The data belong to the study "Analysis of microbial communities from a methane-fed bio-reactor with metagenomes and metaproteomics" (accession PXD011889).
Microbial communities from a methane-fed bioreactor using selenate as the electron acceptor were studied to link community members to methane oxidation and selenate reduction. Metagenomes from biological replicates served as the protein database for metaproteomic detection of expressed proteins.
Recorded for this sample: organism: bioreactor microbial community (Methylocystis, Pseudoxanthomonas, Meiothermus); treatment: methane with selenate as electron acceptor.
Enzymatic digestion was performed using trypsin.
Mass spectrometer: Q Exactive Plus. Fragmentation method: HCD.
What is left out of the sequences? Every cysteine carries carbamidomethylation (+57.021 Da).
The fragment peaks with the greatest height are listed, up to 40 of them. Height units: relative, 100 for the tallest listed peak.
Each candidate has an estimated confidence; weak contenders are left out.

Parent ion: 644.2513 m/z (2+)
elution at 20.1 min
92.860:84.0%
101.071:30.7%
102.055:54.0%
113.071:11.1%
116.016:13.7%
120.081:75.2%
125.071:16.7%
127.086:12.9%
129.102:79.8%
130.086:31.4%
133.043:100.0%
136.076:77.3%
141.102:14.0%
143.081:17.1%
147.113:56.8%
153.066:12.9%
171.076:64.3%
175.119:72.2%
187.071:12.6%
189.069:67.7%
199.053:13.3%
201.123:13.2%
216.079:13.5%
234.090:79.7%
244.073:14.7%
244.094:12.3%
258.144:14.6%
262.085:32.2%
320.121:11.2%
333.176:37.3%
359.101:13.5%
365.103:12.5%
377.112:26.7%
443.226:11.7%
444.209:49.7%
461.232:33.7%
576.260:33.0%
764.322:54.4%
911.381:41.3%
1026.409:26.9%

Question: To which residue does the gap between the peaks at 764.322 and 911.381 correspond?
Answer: Observed 147.059, residue mass 147.068, matched to phenylalanine (F).

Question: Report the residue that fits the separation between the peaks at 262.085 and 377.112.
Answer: The distance between the peaks is 115.027, which fits the residue mass of aspartate (D), 115.027.

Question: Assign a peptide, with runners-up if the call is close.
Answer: CTDFGMDQGEK [99%]

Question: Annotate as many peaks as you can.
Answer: 147.113: y1, 333.176: y3, 461.232: y4, 576.260: y5, 764.322: y7, 911.381: y8, 1026.409: y9, 262.085: b2, 377.112: b3, 129.102: y1-18, 130.086: y1-17, 258.144: y2-18, 443.226: y4-18, 444.209: y4-17, 244.073: b2-18, 359.101: b3-18, 133.043: a1, 234.090: a2, 187.071: int GE, 189.069: int GM, 320.121: int DFG, 101.071: imm(Q), 102.055: imm(E), 120.081: imm(F)

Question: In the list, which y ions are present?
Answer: y1, y3, y4, y5, y7, y8 and y9.